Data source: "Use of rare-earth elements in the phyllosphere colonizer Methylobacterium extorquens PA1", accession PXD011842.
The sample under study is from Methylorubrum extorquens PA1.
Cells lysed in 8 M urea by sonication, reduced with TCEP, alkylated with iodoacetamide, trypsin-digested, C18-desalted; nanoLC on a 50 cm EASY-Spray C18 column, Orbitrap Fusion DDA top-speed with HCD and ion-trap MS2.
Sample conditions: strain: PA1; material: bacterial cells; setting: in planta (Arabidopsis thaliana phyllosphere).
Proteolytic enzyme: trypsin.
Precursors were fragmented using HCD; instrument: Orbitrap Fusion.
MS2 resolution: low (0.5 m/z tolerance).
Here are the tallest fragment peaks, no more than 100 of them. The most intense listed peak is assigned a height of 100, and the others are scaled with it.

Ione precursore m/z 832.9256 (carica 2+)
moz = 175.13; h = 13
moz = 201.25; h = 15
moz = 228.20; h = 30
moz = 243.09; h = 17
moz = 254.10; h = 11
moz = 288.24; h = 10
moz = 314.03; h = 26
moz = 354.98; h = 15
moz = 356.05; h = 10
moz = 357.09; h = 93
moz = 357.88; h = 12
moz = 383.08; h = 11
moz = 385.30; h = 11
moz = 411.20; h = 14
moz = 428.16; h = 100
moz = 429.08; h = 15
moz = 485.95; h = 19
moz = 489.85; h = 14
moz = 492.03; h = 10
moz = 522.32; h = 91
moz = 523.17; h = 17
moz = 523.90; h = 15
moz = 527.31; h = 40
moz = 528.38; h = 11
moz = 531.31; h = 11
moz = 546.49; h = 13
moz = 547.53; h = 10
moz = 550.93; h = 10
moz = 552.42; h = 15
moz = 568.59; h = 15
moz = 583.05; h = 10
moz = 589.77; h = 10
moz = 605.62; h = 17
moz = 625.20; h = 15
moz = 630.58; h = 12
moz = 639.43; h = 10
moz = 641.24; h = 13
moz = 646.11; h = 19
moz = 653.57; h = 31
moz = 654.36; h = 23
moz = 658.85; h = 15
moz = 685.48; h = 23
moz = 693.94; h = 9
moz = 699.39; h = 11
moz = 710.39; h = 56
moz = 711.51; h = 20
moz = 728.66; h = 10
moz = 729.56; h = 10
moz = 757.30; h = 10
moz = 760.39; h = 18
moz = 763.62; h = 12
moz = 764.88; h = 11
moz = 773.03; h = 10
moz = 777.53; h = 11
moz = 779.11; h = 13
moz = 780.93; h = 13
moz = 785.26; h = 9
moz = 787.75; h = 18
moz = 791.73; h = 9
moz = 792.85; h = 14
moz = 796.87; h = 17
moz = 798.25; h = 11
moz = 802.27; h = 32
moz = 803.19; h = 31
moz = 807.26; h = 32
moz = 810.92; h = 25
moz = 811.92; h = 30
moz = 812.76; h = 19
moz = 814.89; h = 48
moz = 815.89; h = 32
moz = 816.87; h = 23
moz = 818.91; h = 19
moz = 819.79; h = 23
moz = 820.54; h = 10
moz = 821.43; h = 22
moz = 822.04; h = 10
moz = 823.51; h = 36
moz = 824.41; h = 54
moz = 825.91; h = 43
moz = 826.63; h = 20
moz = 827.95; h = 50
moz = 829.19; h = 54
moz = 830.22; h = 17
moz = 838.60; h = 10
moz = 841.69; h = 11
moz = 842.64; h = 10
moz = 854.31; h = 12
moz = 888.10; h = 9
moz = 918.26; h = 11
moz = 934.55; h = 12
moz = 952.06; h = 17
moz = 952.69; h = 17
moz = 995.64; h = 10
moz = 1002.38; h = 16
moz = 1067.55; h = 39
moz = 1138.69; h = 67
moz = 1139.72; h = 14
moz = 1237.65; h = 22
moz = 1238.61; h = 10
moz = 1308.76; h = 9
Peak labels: 175.13 -> y1, 288.24 -> y2, 522.32 -> y4, 653.57 -> y5, 710.39 -> y6, 823.51 -> y7, 1067.55 -> y9, 1138.69 -> y10, 1237.65 -> y11, 1308.76 -> y12, 228.20 -> b2, 357.09 -> b3, 428.16 -> b4, 527.31 -> b5, 934.55 -> y8-H2O, 429.08 -> b4 isotope, 523.17 -> y4 isotope, 528.38 -> b5 isotope, 711.51 -> y6 isotope, 1139.72 -> y10 isotope, 1238.61 -> y11 isotope
Possible identities: {"(+43.01)-AIEAVADELGMPHIR": "90%"}
Mods: carbamylation on the N-terminus
Monoisotopic mass: 1663.8352 Da
Mass error: +0.9 ppm
Cleavages seen: 11 of 14
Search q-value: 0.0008
Source protein: NADH-quinone oxidoreductase subunit NuoE (nuoE, A0AAX3WI28)
Species: Methylorubrum extorquens
Measured neutral mass: 1663.837 Da